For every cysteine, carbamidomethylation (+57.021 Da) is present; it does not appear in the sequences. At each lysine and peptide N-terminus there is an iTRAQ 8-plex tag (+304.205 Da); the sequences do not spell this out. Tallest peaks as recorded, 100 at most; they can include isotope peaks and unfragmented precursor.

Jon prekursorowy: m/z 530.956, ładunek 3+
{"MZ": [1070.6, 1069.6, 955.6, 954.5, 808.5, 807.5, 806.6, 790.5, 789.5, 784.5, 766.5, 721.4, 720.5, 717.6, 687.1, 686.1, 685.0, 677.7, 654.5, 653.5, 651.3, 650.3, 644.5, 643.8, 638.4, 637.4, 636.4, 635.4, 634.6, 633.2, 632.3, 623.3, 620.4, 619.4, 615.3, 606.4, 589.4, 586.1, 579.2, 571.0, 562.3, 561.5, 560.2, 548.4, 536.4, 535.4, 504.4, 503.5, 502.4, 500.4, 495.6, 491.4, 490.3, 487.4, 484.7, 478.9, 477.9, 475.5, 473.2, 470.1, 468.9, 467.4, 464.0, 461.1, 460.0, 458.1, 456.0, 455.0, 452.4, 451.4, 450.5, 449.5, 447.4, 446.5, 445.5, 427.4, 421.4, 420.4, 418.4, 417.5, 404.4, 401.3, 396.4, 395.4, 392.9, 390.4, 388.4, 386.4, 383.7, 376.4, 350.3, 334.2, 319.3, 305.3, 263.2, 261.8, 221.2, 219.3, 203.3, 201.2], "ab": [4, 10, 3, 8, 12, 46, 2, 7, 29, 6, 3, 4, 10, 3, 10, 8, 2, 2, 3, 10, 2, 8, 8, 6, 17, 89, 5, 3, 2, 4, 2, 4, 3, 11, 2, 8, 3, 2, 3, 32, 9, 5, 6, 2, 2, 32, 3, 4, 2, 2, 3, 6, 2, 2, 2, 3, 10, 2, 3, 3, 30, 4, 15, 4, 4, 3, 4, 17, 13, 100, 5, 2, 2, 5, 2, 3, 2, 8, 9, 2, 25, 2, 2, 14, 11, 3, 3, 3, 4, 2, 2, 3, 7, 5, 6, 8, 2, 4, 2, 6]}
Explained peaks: 451.4 (y(1) +K), 637.4 (y(3) +DA), 784.5 (y(4) +M(ox)), 392.9 (y(4)++), 418.4 (b(1) +I), 720.5 (b(4) +QSS), 807.5 (b(5) +S), 404.4 (b(5)++), 954.5 (b(6) +M(ox)), 477.9 (b(6)++), 1069.6 (b(7) +D), 535.4 (b(7)++), 571.0 (b(8)++ +A), 619.4 (y(3)-H2O), 789.5 (b(5)-H2O), 395.4 (b(5)-H2O++), 468.9 (b(6)-H2O++), 452.4 (y(1) 13C), 638.4 (y(3) 13C), 721.4 (b(4) 13C), 808.5 (b(5) 13C), 955.6 (b(6) 13C), 1070.6 (b(7) 13C)
Candidate sequences:
  IQSSSM(ox)DAK (prob. 99%)
Modifications: oxidation on M6 | Share of listed intensity explained: 62% | Backbone bonds with an ion: 6 of 8 | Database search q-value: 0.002 | Protein match: Engulfment and cell motility 1 (Elmo1, G8CYZ7) | Position in protein: 92-100 | Order not shown by the fragments: Q2-S4

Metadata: Sample origin: Rattus rattus. Recorded for this sample: material: INS-1E insulinoma cells; strain: INS-1E. Proteins were cut into peptides with trypsin. Acquired on LTQ Orbitrap Velos with CID. Low-resolution MS/MS; allow 0.5 m/z on fragment masses.